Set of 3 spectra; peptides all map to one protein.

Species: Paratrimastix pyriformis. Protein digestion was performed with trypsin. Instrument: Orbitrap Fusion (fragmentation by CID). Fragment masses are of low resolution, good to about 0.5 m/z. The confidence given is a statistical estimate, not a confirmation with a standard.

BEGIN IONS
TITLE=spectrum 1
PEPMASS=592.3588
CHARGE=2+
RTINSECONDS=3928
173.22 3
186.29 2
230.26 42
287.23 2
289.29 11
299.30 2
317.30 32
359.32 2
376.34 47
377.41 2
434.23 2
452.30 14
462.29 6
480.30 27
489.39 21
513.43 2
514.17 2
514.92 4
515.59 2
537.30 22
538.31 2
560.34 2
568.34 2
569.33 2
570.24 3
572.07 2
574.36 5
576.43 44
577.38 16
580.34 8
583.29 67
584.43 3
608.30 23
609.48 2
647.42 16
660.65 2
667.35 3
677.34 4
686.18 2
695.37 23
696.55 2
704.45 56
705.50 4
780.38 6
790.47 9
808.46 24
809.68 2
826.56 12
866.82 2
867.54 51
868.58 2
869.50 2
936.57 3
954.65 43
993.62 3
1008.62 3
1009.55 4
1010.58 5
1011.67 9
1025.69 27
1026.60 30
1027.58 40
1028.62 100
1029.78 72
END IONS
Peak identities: 376.34 -> y1, 489.39 -> y2, 576.43 -> y3, 647.42 -> y4, 704.45 -> y5, 867.54 -> y6, 434.23 -> y6^2+, 317.30 -> b1, 480.30 -> b2, 537.30 -> b3, 608.30 -> b4, 695.37 -> b5, 808.46 -> b6, 462.29 -> b2-H2O, 677.34 -> b5-H2O, 790.47 -> b6-H2O, 289.29 -> a1, 452.30 -> a2, 580.34 -> a4, 667.35 -> a5, 780.38 -> a6, 583.29 -> p-H2O^2+, 377.41 -> y1 M+1, 538.31 -> b3 M+1, 577.38 -> y3 M+1, 609.48 -> b4 M+1, 696.55 -> b5 M+1, 705.50 -> y5 M+1, 868.58 -> y6 M+1
Putative IDs:
1. [TMT6plex]-SYGASLK[TMT6plex] (almost certain, 99%)

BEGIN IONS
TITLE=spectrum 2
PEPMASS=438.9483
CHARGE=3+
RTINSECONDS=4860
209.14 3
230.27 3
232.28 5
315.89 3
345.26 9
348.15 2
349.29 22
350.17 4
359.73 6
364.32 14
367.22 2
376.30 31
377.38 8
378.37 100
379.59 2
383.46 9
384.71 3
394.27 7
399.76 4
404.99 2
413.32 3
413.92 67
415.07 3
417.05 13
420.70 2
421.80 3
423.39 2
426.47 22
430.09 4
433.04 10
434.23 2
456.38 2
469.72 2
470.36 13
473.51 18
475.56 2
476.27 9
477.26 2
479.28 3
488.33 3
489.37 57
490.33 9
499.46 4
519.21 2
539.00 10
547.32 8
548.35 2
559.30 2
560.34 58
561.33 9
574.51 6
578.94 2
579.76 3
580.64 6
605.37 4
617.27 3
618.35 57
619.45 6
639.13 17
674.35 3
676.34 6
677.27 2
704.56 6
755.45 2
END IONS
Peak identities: 376.30 -> y1, 489.37 -> y2, 560.34 -> y3, 384.71 -> y5^2+, 547.32 -> b3, 618.35 -> b4, 755.45 -> b5, 378.37 -> b5^2+, 413.92 -> b6^2+, 349.29 -> y4^2+ or a1, 490.33 -> y2 M+1, 548.35 -> b3 M+1, 561.33 -> y3 M+1, 619.45 -> b4 M+1
Putative IDs:
1. [TMT6plex]-FGIAHALK[TMT6plex] (almost certain, 99%)

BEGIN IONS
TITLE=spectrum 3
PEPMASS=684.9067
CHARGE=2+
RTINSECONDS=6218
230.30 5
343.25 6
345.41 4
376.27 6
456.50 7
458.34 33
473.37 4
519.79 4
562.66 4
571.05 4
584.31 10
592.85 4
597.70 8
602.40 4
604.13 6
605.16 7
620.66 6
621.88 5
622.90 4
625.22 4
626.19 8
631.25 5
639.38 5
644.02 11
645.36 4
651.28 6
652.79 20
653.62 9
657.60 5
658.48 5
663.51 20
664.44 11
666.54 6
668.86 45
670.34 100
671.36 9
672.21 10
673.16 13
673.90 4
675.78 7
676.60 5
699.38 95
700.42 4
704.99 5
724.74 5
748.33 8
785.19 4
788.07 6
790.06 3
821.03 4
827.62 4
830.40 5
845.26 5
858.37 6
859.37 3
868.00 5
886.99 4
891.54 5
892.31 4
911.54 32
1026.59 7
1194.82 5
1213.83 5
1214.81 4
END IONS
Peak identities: 458.34 -> y4, 670.34 -> y6, 1026.59 -> y9, 343.25 -> b1, 456.50 -> b2, 584.31 -> b3, 699.38 -> b4, 911.54 -> b6, 1194.82 -> b9, 671.36 -> y6 M+1, 700.42 -> b4 M+1
Putative IDs:
1. [TMT6plex]-LLQDPDLAVR (almost certain, 99%)

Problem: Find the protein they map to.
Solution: Cullin-associated NEDD8-dissociated protein 1 (PAPYR_1660, A0ABQ8UUC3).

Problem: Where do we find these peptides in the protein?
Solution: SYGASLK (753-759), FGIAHALK (1054-1061), LLQDPDLAVR (1085-1094).

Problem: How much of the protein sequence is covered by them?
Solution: 25 of the 1309 residues, or 2%.